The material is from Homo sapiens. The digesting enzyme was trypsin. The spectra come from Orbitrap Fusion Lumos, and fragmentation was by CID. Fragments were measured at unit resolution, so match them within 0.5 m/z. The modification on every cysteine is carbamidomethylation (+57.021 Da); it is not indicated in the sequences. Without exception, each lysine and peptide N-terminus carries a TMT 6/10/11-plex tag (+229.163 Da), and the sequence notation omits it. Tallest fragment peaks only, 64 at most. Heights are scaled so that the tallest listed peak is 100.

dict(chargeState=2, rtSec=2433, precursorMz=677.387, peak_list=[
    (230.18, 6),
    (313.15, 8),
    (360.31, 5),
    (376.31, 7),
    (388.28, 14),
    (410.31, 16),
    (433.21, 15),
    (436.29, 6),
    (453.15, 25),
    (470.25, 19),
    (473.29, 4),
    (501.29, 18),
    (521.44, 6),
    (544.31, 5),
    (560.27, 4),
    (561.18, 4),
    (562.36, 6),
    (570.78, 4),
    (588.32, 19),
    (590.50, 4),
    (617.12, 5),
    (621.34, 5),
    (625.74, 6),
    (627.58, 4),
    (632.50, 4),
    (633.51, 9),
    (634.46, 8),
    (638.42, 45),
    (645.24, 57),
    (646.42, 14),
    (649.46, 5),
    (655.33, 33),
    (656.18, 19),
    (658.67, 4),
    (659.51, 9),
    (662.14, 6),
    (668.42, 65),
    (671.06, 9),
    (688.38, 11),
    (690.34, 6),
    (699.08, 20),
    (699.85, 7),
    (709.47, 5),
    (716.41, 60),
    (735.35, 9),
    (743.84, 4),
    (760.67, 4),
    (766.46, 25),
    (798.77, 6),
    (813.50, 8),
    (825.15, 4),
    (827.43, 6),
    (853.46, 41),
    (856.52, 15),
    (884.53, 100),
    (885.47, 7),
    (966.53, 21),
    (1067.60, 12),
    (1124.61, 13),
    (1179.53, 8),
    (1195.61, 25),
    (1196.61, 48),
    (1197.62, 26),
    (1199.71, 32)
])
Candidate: GTLSGAPAPPTR
Probability: 0.99
Modified residues: only the fixed ones | Molecular formula: C56[13C]4H101N16[15N]O18 | Backbone bonds with an ion: 9 of 11 | Measured neutral mass: 1352.759 Da | Stretches of unproven order: P9-T11
Identified fragments: 884.53 = b(8), 668.42 = p-18(2+), 716.41 = b(6), 645.24 = b(5), 638.42 = y(6), 853.46 = y(9), 766.46 = y(8), 453.15 = y(4)-17, 966.53 = y(10), 470.25 = y(4), 588.32 = b(4), 501.29 = b(3), 856.52 = a(8), 646.42 = b(5)+i, 388.28 = b(2), 1067.60 = y(11), 688.38 = a(6), 813.50 = b(7), 1179.53 = b(11), 885.47 = b(8)+i, 360.31 = a(2), 621.34 = y(6)-17, 709.47 = y(7), 473.29 = a(3), 560.27 = a(4)